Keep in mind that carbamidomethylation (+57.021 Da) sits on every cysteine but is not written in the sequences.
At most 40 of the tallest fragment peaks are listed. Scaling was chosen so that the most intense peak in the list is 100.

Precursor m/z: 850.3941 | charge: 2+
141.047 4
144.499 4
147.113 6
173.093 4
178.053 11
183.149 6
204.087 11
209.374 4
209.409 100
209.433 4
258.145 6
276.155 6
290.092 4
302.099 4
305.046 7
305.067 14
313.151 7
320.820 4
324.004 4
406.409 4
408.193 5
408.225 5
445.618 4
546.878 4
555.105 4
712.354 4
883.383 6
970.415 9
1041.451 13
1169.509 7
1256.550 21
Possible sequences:
* ATASLSQASSEGTTTCK	0.99
PTMs: only the fixed ones; Molecular formula: C66H114N20O30S; Calculated mass: 1698.7730 Da; Precursor error: +0.4 ppm; Explained intensity: 28%; Organism: Mus musculus; Residues whose order the peaks leave open: A1-T2, A3-L5, S10-T14, T15-C16
Annotation: 147.113 (y(1)+) | 408.193 (y(3)+) | 883.383 (y(8)+) | 970.415 (y(9)+) | 1041.451 (y(10)+) | 1169.509 (y(11)+) | 1256.550 (y(12)+) | 173.093 (b(2)+) | 313.151 (b(4)-H2O+) | 712.354 (b(8)-H2O+)

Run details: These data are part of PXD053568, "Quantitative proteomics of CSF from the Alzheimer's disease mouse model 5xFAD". Sampled organism(s): Mus musculus. Conditions of this sample: material: cerebrospinal fluid. The protein sample was treated with trypsin for digestion. How were the spectra acquired? On Q Exactive HF, using HCD.